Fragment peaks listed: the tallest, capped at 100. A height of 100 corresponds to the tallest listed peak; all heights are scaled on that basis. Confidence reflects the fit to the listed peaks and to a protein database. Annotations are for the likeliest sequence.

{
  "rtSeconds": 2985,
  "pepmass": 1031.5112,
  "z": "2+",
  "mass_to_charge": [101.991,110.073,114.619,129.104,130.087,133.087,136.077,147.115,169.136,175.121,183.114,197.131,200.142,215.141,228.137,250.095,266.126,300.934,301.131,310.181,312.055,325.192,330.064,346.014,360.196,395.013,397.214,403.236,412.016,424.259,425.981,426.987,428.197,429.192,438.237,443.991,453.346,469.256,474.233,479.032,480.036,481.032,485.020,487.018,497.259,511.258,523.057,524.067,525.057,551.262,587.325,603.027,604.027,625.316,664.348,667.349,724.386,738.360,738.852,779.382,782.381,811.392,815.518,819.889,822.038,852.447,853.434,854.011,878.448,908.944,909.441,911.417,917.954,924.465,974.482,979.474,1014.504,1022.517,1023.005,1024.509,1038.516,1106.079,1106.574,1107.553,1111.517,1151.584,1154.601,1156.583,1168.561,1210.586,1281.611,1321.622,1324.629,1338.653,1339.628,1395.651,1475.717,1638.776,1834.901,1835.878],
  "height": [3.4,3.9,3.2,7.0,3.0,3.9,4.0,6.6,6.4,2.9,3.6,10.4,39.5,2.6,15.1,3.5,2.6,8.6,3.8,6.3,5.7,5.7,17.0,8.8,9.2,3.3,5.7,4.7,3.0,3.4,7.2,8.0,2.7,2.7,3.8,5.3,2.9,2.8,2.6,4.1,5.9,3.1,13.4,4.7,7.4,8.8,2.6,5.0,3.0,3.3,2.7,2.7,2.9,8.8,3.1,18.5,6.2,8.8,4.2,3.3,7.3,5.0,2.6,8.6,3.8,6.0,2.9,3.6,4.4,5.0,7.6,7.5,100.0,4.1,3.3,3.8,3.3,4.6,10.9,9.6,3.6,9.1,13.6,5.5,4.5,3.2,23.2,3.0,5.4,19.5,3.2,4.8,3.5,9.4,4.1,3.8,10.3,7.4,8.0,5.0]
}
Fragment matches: {"147.115": "y1", "310.181": "y2", "397.214": "y3", "511.258": "y4", "667.349": "y6", "782.381": "y7", "911.417": "y8", "1024.509": "y9", "1210.586": "y10", "1338.653": "y11", "1475.717": "y12", "738.360": "y12^2", "1638.776": "y13", "819.889": "y13^2", "1834.901": "y15", "917.954": "y15^2", "228.137": "b2", "325.192": "b3", "424.259": "b4", "587.325": "b5", "724.386": "b6", "852.447": "b7", "1038.516": "b8", "129.104": "y1-H2O", "130.087": "y1-NH3", "1321.622": "y11-NH3", "908.944": "y15-H2O^2", "909.441": "y15-NH3^2", "200.142": "a2", "1022.517": "parent-H2O^2", "1023.005": "parent-NH3^2", "169.136": "internal PV-CO", "197.131": "internal PV", "301.131": "internal YH", "360.196": "internal PVY", "429.192": "internal YHQ", "497.259": "internal PVYH", "625.316": "internal PVYHQ", "110.073": "immonium H", "136.077": "immonium Y"}
Candidate peptides: {"NIPVYHQWLEDGVNSYK": 0.90}
Mods: none
Calculated mass: 2060.9956 Da
Mass error: +5.9 ppm
Protein: Glycosyltransferase (C122C_0975, A0A9Q3XUG3)
Protein positions: 267-283
Neutral mass: 2061.008 Da
Order not shown by the fragments: N1-I2, G12-V13

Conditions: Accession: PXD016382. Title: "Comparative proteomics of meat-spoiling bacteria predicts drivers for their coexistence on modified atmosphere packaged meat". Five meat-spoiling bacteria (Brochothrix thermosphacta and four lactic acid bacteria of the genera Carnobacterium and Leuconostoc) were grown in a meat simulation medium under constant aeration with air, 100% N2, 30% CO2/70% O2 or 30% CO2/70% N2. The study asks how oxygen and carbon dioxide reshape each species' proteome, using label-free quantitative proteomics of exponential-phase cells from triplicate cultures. The sample: material: bacterial cells; medium: meat simulation medium; time: exponential growth phase. Protease: trypsin. MS instrument: Q Exactive HF-X | fragmentation: HCD.